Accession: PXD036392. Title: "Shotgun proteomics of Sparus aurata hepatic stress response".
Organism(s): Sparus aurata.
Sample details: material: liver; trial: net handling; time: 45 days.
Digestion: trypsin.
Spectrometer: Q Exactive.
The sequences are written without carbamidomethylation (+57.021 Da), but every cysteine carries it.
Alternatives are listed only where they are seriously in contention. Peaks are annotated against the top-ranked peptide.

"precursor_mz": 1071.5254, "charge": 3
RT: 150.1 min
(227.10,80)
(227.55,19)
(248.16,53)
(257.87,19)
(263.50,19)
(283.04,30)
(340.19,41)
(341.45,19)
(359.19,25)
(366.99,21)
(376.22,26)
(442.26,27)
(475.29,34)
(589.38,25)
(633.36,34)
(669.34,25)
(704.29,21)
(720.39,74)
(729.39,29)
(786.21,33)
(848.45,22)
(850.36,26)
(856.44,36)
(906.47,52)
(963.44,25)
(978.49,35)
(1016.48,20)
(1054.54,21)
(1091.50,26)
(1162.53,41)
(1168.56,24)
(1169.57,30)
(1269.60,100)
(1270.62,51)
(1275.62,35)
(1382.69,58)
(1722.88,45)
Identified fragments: 1269.60 y11, 227.10 int. EP, 720.39 y7, 1382.69 y12, 248.16 y2, 906.47 y8, 340.19 int. PEI, 1162.53 b11, 1275.62 b12, 633.36 y6, 475.29 y4, 1169.57 y10 isotope, 729.39 b7, 1091.50 b10, 376.22 y3, 359.19 y3-NH3, 669.34 int. PEILTD, 1168.56 y10
Peptide call: AQIPFTACMAALSEPEILTDFWSSAVQTK (90%)
Modified residues: only the fixed ones; Formula: C144H222N34O45S2; Intensity explained: 61%; Bonds covered: 13 of 28; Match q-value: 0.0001; Protein's organism: Sparus aurata; Measured neutral mass: 3211.554 Da